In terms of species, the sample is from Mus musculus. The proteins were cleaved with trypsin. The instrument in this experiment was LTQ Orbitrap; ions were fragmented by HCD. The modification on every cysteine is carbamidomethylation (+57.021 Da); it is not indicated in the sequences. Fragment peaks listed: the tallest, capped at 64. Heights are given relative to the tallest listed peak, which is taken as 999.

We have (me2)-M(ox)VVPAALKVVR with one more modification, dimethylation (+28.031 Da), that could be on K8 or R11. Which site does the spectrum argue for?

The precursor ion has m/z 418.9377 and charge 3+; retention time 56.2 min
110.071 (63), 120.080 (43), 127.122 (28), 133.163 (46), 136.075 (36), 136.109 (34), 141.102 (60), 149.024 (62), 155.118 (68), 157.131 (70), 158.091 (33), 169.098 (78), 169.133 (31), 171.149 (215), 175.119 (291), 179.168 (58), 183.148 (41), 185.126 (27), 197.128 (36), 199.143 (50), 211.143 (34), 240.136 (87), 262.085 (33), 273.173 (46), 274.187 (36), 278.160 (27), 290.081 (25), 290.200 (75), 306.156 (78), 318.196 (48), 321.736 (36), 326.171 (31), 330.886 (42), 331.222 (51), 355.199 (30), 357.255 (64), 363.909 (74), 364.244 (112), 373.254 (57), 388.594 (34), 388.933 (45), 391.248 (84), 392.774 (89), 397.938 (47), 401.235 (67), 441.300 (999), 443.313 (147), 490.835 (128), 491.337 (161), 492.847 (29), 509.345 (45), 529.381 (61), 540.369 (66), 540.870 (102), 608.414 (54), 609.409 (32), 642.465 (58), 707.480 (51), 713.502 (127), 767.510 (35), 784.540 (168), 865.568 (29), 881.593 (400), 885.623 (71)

The residue carrying it is K8: (me2)-M(ox)VVPAALK(me2)VVR. The site that agrees with y1 at 175.119, y2 at 274.187 and y3 at 373.254 is K8 and not R11.

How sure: strong
Assigned peaks:
* 175.12 = y1
* 274.19 = y2
* 373.25 = y3
* 529.38 = y4
* 642.47 = y5
* 321.74 = y5(2+)
* 713.50 = y6
* 357.26 = y6(2+)
* 784.54 = y7
* 392.77 = y7(2+)
* 881.59 = y8
* 441.30 = y8(2+)
* 490.84 = y9(2+)
* 540.37 = y10(2+)
* 158.09 = y1-NH3
* 767.51 = y7-NH3
* 211.14 = b2-CH4SO
* 141.10 = internal PA-CO
* 169.10 = internal PA
* 169.13 = internal VP-CO
* 171.15 = internal VV-CO
* 197.13 = internal VP
* 199.14 = internal VV
* 240.14 = internal PAA
* 509.35 = internal PAALK(me2)
* 608.41 = internal PAALK(me2)V